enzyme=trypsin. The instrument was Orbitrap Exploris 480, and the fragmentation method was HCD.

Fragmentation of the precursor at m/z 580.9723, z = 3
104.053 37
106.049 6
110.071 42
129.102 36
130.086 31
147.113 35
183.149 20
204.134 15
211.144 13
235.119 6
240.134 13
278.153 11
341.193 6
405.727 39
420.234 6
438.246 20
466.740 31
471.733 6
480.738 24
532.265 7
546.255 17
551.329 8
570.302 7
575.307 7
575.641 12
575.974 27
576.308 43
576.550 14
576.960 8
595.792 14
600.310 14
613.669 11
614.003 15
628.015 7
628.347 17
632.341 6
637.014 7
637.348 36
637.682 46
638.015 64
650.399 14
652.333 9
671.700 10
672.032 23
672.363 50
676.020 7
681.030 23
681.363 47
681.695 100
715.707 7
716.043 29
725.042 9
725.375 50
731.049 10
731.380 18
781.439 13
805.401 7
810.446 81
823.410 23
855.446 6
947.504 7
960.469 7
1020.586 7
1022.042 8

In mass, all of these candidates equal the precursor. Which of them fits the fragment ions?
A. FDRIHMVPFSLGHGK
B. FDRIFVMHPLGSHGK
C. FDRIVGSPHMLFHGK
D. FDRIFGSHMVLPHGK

Choose D, FDRIFGSHMVLPHGK. Matched b and y ions stand at 4 for A, 3 for B, 3 for C and 13 for D.

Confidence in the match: 99%
Ions assigned:
y1	147.11
y2	204.13
y3	341.19
y4	438.25
y5	551.33
y6	650.40
y7	781.44
b7	823.41
b8	960.47
b8++	480.74
b9++	546.26
b10++	595.79
b11++	652.33
y1-H2O	129.10
y1-NH3	130.09
y4-H2O	420.23
b7-H2O	805.40
b8-H2O++	471.73
immonium M	104.05
immonium H	110.07